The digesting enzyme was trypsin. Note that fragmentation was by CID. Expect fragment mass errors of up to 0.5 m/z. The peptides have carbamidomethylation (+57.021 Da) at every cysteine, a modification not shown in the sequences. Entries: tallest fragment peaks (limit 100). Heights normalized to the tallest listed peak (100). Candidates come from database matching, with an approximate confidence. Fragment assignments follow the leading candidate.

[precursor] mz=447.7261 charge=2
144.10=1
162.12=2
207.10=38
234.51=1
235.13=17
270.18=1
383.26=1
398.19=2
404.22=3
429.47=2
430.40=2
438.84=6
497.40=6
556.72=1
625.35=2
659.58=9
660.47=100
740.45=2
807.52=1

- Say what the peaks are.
  * 270.18 = y2+
* 383.26 = y3+
* 497.40 = y4+
* 660.47 = y5+
* 404.22 = y6++
* 235.13 = b2+
* 398.19 = b3+
* 625.35 = b5+
* 740.45 = b6+
* 207.10 = a2+
* 438.84 = precursor-H2O++

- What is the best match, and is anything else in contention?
  1) SFYNLDK(+8) (confidence 99%)

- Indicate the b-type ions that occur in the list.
  b2, b3, b5 and b6.

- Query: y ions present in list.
  y2, y3, y4, y5 and y6.

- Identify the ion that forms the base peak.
  At m/z 660.47: y5+, corresponding to the last 5 residues (YNLDK), charge 1+.